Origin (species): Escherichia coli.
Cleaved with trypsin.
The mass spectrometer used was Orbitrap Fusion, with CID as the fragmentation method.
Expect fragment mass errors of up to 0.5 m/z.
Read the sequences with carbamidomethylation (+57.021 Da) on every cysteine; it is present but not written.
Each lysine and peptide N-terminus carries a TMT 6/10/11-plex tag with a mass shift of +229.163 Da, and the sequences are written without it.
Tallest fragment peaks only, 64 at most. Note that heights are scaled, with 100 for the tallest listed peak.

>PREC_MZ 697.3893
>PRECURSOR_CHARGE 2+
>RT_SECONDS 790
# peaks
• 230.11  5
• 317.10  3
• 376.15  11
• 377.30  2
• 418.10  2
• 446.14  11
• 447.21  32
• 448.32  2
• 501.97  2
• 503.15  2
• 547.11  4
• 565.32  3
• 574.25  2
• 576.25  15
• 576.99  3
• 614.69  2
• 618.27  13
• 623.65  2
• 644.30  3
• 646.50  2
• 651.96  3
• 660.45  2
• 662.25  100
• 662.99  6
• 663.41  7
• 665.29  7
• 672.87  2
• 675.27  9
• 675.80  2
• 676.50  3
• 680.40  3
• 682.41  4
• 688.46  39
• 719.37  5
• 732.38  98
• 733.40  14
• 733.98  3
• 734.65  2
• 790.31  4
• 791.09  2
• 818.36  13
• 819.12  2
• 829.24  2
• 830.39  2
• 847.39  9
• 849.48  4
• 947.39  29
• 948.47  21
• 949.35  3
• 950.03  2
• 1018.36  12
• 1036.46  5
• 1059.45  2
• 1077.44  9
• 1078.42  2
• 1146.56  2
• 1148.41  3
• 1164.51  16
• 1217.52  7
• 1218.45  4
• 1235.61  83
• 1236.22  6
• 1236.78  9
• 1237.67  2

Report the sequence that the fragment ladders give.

The precursor ion (m/z 697.3893, charge 2+) has a neutral mass of 1392.764 Da.

The y-ion series, read from the C-terminus, with a start of 19.018 (water plus a proton):
y1 376.15: +357.13 = K(+229.16)
y2 447.21: +71.06 = A
y3 576.25: +129.04 = E
y4 675.27: +99.02 = V
y5 732.38: +57.11 = G
y6 847.39: +115.01 = D
y7 948.47: +101.08 = T
y8 1077.44: +128.97 = E
From the last y ion up to MH+: 316.33 = S with the terminal +229.16

b ladder (N-terminus first), start = proton (1.007):
b1 317.10: +316.09 = S with the terminal +229.16
b2 446.14: +129.04 = E
b3 547.11: +100.97 = T
b4 662.25: +115.14 = D
b5 719.37: +57.12 = G
b6 818.36: +98.99 = V
b7 947.39: +129.03 = E
b8 1018.36: +70.97 = A
Last b -> MH+ - H2O (whole peptide): 357.40 = K(+229.16)

The peptide SETDGVEAK is the match, with a theoretical mass of 1392.750 Da.

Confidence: firm, 99%
Assigned peaks: 317.10 b1 | 376.15 y1 | 377.30 y1 M+1 | 418.10 a2 | 446.14 b2 | 447.21 y2 | 448.32 y2 M+1 | 547.11 b3 | 576.25 y3 | 644.30 b4-H2O | 662.25 b4 | 675.27 y4 | 688.46 precursor-H2O^2 | 719.37 b5 | 732.38 y5 | 733.40 y5 M+1 | 790.31 a6 | 818.36 b6 | 847.39 y6 | 947.39 b7 | 948.47 y7 | 949.35 y7 M+1 | 1018.36 b8 | 1059.45 y8-H2O | 1077.44 y8 | 1078.42 y8 M+1